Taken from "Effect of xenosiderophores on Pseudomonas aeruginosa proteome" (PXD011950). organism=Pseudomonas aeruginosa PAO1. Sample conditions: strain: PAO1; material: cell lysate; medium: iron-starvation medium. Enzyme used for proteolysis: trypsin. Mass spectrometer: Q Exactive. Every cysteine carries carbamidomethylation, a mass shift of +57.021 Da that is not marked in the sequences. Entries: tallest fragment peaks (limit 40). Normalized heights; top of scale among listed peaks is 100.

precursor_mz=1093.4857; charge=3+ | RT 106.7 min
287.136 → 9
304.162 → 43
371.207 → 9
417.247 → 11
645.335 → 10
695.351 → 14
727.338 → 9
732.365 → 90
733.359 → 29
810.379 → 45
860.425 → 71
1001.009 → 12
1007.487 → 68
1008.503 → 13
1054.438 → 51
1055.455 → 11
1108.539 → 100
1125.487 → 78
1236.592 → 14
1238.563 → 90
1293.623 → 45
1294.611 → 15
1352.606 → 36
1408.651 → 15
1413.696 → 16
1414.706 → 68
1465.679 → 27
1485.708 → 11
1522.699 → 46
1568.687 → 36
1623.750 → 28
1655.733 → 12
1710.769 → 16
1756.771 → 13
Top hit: YRDFIDEDALNTDSTGGN[+0.9840]GQTFQSNNIER 98%
Modifications: deamidation on N18; Error: -1.3 ppm; Intensity explained: 84%; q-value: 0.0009; From protein: Heme/hemoglobin uptake outer membrane receptor PhuR (phuR, Q9HV88); Position in protein: 567-595; Protein's organism: Pseudomonas aeruginosa; Order taken from the database: Y1-I5, E7-D8, E28-R29
Matched peaks:
287.136 → 9 "y2-NH3"
304.162 → 43 "y2"
371.207 → 9 "none"
417.247 → 11 "y3"
645.335 → 10 "y5"
695.351 → 14 "b5"
727.338 → 9 "b12++"
732.365 → 90 "y6"
733.359 → 29 "none"
810.379 → 45 "b6"
860.425 → 71 "y7"
1001.009 → 12 "none"
1007.487 → 68 "y8"
1008.503 → 13 "none"
1054.438 → 51 "b8"
1055.455 → 11 "none"
1108.539 → 100 "y9"
1125.487 → 78 "b9"
1236.592 → 14 "y10"
1238.563 → 90 "b10"
1293.623 → 45 "y11"
1294.611 → 15 "none"
1352.606 → 36 "b11"
1408.651 → 15 "y12"
1413.696 → 16 "none"
1414.706 → 68 "none"
1465.679 → 27 "y13"
1485.708 → 11 "none"
1522.699 → 46 "y14"
1568.687 → 36 "b13"
1623.750 → 28 "y15"
1655.733 → 12 "b14"
1710.769 → 16 "y16"
1756.771 → 13 "b15"